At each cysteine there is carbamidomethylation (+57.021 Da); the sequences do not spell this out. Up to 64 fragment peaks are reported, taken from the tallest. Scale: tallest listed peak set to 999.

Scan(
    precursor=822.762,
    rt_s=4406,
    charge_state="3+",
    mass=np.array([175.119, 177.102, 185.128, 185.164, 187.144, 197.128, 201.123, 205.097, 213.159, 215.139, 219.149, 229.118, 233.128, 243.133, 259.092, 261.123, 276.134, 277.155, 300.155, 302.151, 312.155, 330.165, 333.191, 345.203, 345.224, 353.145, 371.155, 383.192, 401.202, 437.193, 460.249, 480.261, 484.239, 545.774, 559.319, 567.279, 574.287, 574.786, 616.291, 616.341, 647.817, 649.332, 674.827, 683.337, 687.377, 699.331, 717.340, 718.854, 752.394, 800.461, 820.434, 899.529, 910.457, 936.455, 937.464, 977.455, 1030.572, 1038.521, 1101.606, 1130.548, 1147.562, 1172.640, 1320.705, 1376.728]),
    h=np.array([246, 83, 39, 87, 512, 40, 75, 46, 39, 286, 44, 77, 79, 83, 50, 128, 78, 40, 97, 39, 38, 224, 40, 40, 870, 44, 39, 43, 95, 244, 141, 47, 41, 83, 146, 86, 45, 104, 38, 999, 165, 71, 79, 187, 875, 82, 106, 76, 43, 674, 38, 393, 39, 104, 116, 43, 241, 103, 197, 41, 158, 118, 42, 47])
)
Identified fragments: 175.119 y1, 345.224 y3, 460.249 y4, 559.319 y5, 616.341 y6, 687.377 y7, 800.461 y8, 899.529 y9, 1030.572 y10, 1101.606 y11, 1172.640 y12, 1376.728 y14, 215.139 b2, 330.165 b3, 401.202 b4, 717.340 b7, 977.455 b9, 1147.562 b11, 197.128 b2-H2O, 312.155 b3-H2O, 383.192 b4-H2O, 484.239 b5-H2O, 699.331 b7-H2O, 187.144 a2, 177.102 int. GF-CO, 185.128 int. LA, 185.164 int. VL-CO, 201.123 int. ID-CO, 205.097 int. GF, 213.159 int. VL, 229.118 int. ID, 233.128 int. PY-CO, 261.123 int. PY, 276.134 int. GFA, 277.155 int. YL, 300.155 int. IDA, 302.151 int. AMV, 649.332 int. PYLGFA
First choice: TIDATTNPYLGFAAMVLAGVDGIR
ID confidence: near certain
Modified residues: none
Formula: C110H176N28O34S
Monoisotopic mass: 2465.2624 Da
Intensity explained: 79%
Cleavages seen: 18 of 23
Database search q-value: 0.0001
Protein: Glutamine synthetase, glutamate--ammonia ligase (glnA, B5Y9Y6)
Precursor neutral mass: 2465.264 Da
Stretches of unproven order: T1-I2, T5-N7, P8-Y9, G22-I23

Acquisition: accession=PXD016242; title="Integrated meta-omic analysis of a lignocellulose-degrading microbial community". Recorded for this sample: organism: SEM1b microbial consortium (Ruminiclostridium thermocellum, Coprothermobacter proteolyticus, Methanothermobacter thermautotrophicus and others); material: cells from culture; medium: spruce cellulose medium; time: 18 h. The proteins were cleaved with trypsin. Instrument used: Q Exactive. Fragmentation used: HCD.